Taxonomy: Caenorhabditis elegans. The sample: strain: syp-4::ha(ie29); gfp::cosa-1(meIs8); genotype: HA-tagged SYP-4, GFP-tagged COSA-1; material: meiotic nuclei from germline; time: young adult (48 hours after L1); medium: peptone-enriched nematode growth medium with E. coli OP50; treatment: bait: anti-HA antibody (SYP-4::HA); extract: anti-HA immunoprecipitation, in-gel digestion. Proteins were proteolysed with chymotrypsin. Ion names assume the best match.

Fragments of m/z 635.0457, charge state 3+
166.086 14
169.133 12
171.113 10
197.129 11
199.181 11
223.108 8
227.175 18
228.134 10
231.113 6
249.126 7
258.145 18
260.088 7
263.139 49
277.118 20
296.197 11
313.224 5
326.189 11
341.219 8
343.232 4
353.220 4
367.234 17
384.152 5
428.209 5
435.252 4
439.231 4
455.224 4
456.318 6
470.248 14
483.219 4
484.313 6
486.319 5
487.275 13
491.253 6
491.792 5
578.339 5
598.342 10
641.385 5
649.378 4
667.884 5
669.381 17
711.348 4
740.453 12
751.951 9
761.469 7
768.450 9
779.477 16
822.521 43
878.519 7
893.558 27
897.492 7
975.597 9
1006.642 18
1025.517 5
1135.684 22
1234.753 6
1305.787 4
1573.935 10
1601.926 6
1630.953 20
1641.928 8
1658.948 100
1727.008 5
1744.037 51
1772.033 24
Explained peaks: 822.52 y8, 893.56 y9 +A, 1006.64 y10 +I, 1135.68 y11 +E, 1234.75 y12 +V, 1305.79 y13 +A, 470.25 b4, 598.34 b5 +K, 669.38 b6 +A, 768.45 b7 +V, 897.49 b8 +E, 667.88 b12 2+, 1601.93 b15 +PVA, 1658.95 b16 +G, 1772.03 b17 +L, 227.18 y2-H2O, 326.19 b6-H2O 2+, 1641.93 b16-NH3, 641.39 a6, 740.45 a7, 1573.94 a15, 1630.95 a16, 1744.04 a17, 169.13 internal-PV-CO, 171.11 internal-AV, 197.13 internal-PV, 228.13 internal-VAG, 341.22 internal-VAGL, 578.34 internal-PRPVAG
Peptide matches:
1. NRQAKAVEIAPRPVAGLL: 0.99
Mods: none
Precursor mass error: -0.5 ppm
Intensity explained: 61%
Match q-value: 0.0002
Protein's organism: Caenorhabditis elegans
Observed mass: 1902.115 Da
Termini: one end was not made by the enzyme
Stretches of unproven order: N1-A4, P11-R12, P13-A15